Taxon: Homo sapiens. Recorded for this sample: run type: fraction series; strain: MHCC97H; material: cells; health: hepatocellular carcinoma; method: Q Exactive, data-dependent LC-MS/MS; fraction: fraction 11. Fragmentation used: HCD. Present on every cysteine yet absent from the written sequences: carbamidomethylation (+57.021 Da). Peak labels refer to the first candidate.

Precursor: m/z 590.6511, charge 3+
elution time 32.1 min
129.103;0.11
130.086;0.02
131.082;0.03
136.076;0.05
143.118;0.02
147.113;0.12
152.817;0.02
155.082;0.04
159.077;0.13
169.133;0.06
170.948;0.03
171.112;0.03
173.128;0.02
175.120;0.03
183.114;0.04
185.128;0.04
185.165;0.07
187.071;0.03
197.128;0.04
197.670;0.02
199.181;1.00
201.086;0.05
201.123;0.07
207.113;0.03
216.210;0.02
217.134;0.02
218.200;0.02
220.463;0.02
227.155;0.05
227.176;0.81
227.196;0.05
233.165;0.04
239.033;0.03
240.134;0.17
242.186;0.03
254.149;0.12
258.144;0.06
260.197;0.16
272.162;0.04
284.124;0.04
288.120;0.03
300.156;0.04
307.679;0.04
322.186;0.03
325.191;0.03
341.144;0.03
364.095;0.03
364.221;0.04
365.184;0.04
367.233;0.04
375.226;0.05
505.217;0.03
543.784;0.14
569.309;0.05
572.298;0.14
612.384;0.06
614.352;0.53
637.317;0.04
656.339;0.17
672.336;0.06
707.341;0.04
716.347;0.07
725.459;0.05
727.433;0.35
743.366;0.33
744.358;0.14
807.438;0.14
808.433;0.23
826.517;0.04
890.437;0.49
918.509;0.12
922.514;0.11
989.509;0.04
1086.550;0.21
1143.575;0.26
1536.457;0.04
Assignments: 129.103 -> y1-H2O; 130.086 -> y1-NH3; 131.082 -> int. SA-CO; 147.113 -> y1; 155.082 -> int. GP; 159.077 -> int. SA; 169.133 -> int. PV-CO; 173.128 -> int. IS-CO; 183.114 -> int. IS-H2O; 187.071 -> int. EG; 197.128 -> int. PV; 199.181 -> a2; 201.086 -> int. AE; 201.123 -> int. IS; 227.176 -> b2; 242.186 -> y2-H2O; 254.149 -> int. GPV; 260.197 -> y2; 272.162 -> int. ISA; 284.124 -> int. EGP; 288.120 -> int. SAE; 375.226 -> y3; 543.784 -> y10++; 569.309 -> y5; 572.298 -> y11++; 656.339 -> y6; 672.336 -> y13++; 707.341 -> y14-NH3++; 743.366 -> y7; 890.437 -> y8; 989.509 -> y9; 1086.550 -> y10; 1143.575 -> y11
Call: IIISAEGPVFSSGHDLK
Probability correct: 0.99
Other contenders: n/a
Elemental formula: C80H128N20O25 | Calculated monoisotopic mass: 1768.9359 Da | Mass error: -2.5 ppm | Share of listed intensity explained: 62% | Backbone bonds with an ion: 12 of 16 | Protein: Enoyl-CoA hydratase domain-containing protein 3, mitochondrial (ECHDC3, Q96DC8) | Location: 94-110 | Species: Homo sapiens | Precursor neutral mass: 1768.931 Da | Residues whose order the peaks leave open: I3-S4, A5-E6, G13-H14